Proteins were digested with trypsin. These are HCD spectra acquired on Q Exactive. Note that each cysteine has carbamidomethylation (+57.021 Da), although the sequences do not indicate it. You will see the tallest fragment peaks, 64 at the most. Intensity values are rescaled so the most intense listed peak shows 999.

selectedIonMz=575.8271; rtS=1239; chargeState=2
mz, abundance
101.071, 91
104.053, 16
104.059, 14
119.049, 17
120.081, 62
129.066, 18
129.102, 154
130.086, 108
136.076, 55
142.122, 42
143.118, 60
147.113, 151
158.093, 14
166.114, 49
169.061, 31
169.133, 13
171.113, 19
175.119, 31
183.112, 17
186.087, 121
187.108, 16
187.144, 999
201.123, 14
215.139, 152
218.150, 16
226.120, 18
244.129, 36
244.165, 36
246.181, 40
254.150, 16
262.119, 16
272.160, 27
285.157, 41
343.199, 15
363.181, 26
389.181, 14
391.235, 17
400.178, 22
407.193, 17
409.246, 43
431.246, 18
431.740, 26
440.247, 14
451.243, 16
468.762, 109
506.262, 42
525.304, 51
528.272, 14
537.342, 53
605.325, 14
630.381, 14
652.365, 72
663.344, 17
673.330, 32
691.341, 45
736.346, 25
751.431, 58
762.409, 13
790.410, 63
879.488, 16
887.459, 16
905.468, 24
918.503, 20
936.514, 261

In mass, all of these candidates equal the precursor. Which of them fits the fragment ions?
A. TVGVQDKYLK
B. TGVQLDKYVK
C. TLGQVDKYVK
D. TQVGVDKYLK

The answer is C. Count the b and y ions that match: 3 for A, 7 for B, 14 for C and 2 for D.

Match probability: 0.99
Fragment assignments: 147.113 is y1, 246.181 is y2, 409.246 is y3, 537.342 is y4, 652.365 is y5, 751.431 is y6, 879.488 is y7, 440.247 is y7^2, 936.514 is y8, 468.762 is y8^2, 525.304 is y9^2, 215.139 is b2, 272.160 is b3, 905.468 is b8, 129.102 is y1-18, 130.086 is y1-17, 391.235 is y3-18, 431.246 is y7-18^2, 431.740 is y7-17^2, 918.503 is y8-18, 254.150 is b3-18, 887.459 is b8-18, 187.144 is a2, 244.165 is a3, 143.118 is int. LG-28, 158.093 is int. GQ-28, 171.113 is int. LG, 186.087 is int. GQ, 244.129 is int. DK, 285.157 is int. GQV, 343.199 is int. VDK, 407.193 is int. DKY, 506.262 is int. VDKY, 101.071 is immonium Q, 136.076 is immonium Y